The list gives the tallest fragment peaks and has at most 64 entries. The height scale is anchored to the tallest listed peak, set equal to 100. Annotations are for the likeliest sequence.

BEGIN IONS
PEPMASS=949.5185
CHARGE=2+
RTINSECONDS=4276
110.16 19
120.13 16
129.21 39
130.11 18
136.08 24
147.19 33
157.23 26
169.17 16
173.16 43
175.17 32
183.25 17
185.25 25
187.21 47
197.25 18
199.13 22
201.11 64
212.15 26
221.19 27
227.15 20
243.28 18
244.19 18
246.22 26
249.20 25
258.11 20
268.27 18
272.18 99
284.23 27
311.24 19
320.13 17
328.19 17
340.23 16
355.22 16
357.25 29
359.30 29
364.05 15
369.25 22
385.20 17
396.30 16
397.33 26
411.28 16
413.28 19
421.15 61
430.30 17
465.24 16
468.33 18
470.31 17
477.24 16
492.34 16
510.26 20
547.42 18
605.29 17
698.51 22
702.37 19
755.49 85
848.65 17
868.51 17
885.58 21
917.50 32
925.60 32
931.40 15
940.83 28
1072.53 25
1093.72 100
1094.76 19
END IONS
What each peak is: y1-H2O = 129.21; y1 = 147.19; a2 = 173.16; b2 = 201.11; a3 = 244.19; y2 = 246.22; b3 = 272.18; a4 = 357.25; y3 = 359.30; b4 = 385.20; b5-H2O = 468.33; y11^2+ = 547.42; a6 or y12^2+ = 605.29; y6 = 698.51; y7 = 755.49; y8 = 868.51; y9 = 925.60; precursor-H2O^2+ = 940.83; y11 = 1093.72; y11 iso1 = 1094.76
Peptide: TVAITM(+15.99)GDPAGIGPEIIVK (99%)
PTMs: oxidation on M6
Elemental formula: C84H144N20O27S
Precursor mass error: -0.3 ppm
Intensity explained: 44%
Cleavages seen: 11 of 18
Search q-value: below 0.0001
Observed mass: 1897.022 Da
Order not shown by the fragments: T1-V2, T5-D8, P9-A10, P14-I16

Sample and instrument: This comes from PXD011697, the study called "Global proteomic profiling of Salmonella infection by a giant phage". Recorded for this sample: organism: Salmonella enterica serovar Typhimurium; material: cells; medium: M9CA medium with glucose. The proteins were cleaved with trypsin. Instrument of acquisition: Orbitrap Fusion Lumos. The fragment scans are low resolution (about ±0.5 m/z).